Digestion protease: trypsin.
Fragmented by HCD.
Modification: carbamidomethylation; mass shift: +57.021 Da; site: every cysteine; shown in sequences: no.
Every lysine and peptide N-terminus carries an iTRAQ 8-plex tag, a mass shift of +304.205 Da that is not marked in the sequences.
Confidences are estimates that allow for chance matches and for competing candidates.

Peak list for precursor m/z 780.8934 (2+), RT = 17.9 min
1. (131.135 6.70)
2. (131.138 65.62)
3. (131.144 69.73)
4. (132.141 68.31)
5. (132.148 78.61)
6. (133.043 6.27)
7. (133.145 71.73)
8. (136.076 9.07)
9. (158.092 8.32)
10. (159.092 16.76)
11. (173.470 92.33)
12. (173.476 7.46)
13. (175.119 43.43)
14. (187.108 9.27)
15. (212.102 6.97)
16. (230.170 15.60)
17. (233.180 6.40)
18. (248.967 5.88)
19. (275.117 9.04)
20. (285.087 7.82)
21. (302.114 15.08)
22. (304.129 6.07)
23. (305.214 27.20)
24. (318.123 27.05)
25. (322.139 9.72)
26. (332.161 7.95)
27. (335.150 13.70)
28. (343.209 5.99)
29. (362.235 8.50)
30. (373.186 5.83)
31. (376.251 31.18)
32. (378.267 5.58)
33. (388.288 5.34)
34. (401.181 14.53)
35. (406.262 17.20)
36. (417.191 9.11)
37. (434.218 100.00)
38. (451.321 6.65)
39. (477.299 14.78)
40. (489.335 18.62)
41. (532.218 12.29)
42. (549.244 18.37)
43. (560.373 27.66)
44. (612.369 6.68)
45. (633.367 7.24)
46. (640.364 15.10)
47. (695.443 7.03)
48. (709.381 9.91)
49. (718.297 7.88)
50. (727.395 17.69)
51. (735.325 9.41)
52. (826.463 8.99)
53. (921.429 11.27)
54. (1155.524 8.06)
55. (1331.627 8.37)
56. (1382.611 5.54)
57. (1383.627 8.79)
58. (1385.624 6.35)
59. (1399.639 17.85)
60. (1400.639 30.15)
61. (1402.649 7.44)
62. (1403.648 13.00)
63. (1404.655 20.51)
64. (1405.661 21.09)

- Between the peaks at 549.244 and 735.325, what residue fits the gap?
  The gap equals 186.081 and corresponds to tryptophan (W), which has a residue mass of 186.079.

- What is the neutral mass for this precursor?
  1559.772 Da = 2 × (m/z − 1.00728).

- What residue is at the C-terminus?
  Arginine, R.

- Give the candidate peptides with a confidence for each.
  TAYSVWDVCR 99%

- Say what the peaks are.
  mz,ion
175.119,y1
335.150,y2
434.218,y3
549.244,y4
735.325,y5
921.429,y7
1155.524,y9
406.262,b1
477.299,b2
640.364,b3
727.395,b4
826.463,b5
158.092,y1-NH3
318.123,y2-NH3
417.191,y3-NH3
532.218,y4-NH3
718.297,y5-NH3
709.381,b4-H2O
378.267,a1
612.369,a3
304.129,internal AYS-H2O
322.139,internal AYS
373.186,internal SVW
401.181,internal VWD
133.043,immonium C(cam)
136.076,immonium Y
159.092,immonium W
305.214,whole tag

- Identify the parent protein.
  Partitioning protein REP2 (REP2, P03872), residues 16 to 25.

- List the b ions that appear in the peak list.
  b1, b2, b3, b4 and b5.